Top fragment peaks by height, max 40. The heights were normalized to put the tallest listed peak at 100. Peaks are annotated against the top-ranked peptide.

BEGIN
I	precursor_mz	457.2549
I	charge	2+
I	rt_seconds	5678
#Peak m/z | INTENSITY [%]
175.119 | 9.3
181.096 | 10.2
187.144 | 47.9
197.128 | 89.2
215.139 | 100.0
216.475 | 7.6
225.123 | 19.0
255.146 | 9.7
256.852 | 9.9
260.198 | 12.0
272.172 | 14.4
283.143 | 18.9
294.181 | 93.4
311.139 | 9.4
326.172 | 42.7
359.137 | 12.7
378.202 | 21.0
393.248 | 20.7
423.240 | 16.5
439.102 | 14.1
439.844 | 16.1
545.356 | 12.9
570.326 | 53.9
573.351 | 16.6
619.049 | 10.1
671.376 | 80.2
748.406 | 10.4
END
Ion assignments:
y2: 294.181
y4: 570.326
y5: 671.376
b2-H2O: 225.123
b3-H2O: 326.172
a2: 215.139
internal-YF-CO: 283.143
internal-YF: 311.139
internal-TLY: 378.202
Candidates:
#1 EITLYFK (prob. 0.95)
Modifications: none | Mass error: -0.5 ppm | Explained intensity: 56% | Protein: Uncharacterized protein (aq_492, O66782) | Location: 248-254 | Organism: Aquifex aeolicus | Order not fixed by the main ion series: E1-I2, L4-Y5, F6-K7

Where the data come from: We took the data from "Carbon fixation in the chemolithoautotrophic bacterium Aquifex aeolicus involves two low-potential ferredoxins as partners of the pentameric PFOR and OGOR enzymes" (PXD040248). Sample organism: Aquifex aeolicus. Conditions of this sample: strain: VF5; material: cells; medium: SME mineral medium with H2/CO2 and thiosulfate; time: late exponential phase; extract: soluble fraction. enzyme=trypsin. Mass spectrometer Q Exactive, fragmentation HCD.